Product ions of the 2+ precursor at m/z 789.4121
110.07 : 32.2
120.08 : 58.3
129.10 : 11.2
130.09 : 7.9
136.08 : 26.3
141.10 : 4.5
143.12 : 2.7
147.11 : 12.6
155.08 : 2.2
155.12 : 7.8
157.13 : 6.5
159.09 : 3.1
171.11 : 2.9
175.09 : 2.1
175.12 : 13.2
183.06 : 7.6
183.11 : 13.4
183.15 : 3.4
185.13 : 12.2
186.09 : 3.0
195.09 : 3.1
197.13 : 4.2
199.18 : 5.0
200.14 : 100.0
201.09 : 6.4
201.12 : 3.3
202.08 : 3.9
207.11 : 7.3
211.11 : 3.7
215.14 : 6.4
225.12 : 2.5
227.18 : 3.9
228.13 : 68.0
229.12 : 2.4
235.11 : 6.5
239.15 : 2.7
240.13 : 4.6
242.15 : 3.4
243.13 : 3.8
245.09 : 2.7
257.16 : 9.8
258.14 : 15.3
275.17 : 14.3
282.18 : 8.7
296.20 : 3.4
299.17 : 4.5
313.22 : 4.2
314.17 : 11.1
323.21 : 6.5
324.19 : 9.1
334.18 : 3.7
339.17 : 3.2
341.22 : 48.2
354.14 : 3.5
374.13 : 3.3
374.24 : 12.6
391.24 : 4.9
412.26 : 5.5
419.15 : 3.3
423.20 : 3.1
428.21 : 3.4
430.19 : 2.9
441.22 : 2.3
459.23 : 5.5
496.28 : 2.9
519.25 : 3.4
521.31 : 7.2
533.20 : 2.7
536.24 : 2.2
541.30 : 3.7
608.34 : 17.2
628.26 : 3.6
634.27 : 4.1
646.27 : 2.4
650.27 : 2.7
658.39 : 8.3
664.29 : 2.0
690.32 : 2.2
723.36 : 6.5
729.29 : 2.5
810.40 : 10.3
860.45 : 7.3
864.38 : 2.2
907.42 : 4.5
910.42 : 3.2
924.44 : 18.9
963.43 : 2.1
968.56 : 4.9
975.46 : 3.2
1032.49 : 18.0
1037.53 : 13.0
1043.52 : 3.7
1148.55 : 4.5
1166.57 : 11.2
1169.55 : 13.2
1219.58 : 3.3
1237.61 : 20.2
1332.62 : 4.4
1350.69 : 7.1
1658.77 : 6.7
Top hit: NLLAELNSDSFVQK - 99%
Modifications: none
Monoisotopic mass: 1576.8097 Da
Intensity explained: 65%
Precursor neutral mass: 1576.810 Da
Residues whose order the peaks leave open: N1-L2
Peak annotations: 200.14 a2; 228.13 b2; 120.08 Imm-F; 341.22 b3; 1237.61 y11; 924.44 y8; 608.34 y5; 258.14 y2-NH3; 275.17 y2; 1037.53 y9; 374.24 y3; 147.11 y1; 185.13 internal-LA; 129.10 y1-H2O; 1166.57 y10; 314.17 internal-LAE; 810.40 y7; 257.16 y2-H2O; 324.19 b3-NH3; 130.09 y1-NH3; 207.11 internal-SF-CO; 521.31 y4; 1350.69 y12; 723.36 y6; 157.13 internal-LA-CO; 323.21 b3-H2O; 235.11 internal-SF; 215.14 internal-EL-CO; 201.09 internal-AE; 412.26 b4; 199.18 internal-LL-CO; 907.42 y8-NH3; 313.22 a3; 202.08 internal-NS; 227.18 internal-LL; 243.13 internal-EL; 541.30 b5; 211.11 b2-NH3; 334.18 internal-SFV; 428.21 internal-AELN; 430.19 internal-LNSD; 225.12 internal-EL-H2O

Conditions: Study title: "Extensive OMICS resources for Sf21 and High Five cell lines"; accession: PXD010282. The study covers Spodoptera frugiperda and Trichoplusia ni. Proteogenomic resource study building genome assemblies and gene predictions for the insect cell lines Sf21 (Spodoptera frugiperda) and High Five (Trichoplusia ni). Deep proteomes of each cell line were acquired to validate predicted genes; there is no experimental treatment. The sample: strain: Sf21; material: cells; extract: tryptic peptides, high pH reversed-phase prefractionated; method: MaxQuant Andromeda peak list, HCD FTMS. Digestion was done with trypsin. Multiply charged fragments may be listed at their singly charged m/z, since the data were charge-deconvoluted.